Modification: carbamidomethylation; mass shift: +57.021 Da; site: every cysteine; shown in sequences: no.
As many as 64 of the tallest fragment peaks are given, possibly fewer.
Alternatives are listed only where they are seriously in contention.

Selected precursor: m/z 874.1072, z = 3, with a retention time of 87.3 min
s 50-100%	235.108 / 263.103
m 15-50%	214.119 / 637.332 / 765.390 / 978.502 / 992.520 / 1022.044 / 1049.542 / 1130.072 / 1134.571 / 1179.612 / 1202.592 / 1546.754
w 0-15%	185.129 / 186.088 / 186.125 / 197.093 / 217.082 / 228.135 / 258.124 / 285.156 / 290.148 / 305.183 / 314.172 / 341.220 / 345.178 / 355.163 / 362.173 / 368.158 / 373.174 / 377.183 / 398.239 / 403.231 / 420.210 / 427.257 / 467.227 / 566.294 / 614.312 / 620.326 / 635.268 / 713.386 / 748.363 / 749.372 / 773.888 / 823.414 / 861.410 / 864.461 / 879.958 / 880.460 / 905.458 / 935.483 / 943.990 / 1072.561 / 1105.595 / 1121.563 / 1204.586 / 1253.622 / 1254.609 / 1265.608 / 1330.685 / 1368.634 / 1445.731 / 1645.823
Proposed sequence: DFVDTGVQLVTDKPAEGVESIDSAK
Certainty: confident, 99%
Next best: none
Error: +3.1 ppm; Share of listed intensity explained: 60%; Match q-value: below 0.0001; Taxon: Paracoccus denitrificans; Neutral mass: 2619.300 Da
Matched peaks: 305.18 = y3; 420.21 = y4; 620.33 = y6; 749.37 = y7; 905.46 = y9; 1202.59 = y12; 1330.69 = y13; 1445.73 = y14; 1546.75 = y15; 773.89 = y15^2+; 1645.82 = y16; 823.41 = y16^2+; 879.96 = y17^2+; 943.99 = y18^2+; 1022.04 = y20^2+; 1072.56 = y21^2+; 1130.07 = y22^2+; 1179.61 = y23^2+; 263.10 = b2; 362.17 = b3; 635.27 = b6; 935.48 = y18-17^2+; 1121.56 = y22-17^2+; 235.11 = a2; 217.08 = DT internal; 228.14 = VQ internal; 285.16 = GVQ internal; 341.22 = VQL internal; 345.18 = TDK internal; 355.16 = PAEG internal; 373.17 = VDTG internal; 398.24 = GVQL internal; 880.46 = y17^2+ isotope
Probable second peptide in the scan: VNYEAEKETGMDGFANVQAYLDR, charge 3, m/z 874.07; its peaks: 214.12 = b2; 290.15 = y2; 377.18 = b3; 403.23 = y3; 566.29 = y4; 637.33 = y5; 765.39 = y6; 864.46 = y7; 978.50 = y8; 1049.54 = y9; 1253.62 = y11

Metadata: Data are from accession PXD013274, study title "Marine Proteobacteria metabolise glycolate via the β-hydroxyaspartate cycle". Derived from Paracoccus denitrificans PD1222. Sample details: strain: PD1222; material: cells; time: mid-exponential phase; extract: SDS lysate, tryptic peptides (SP3). The peptides result from digestion with trypsin. Measured on Q Exactive.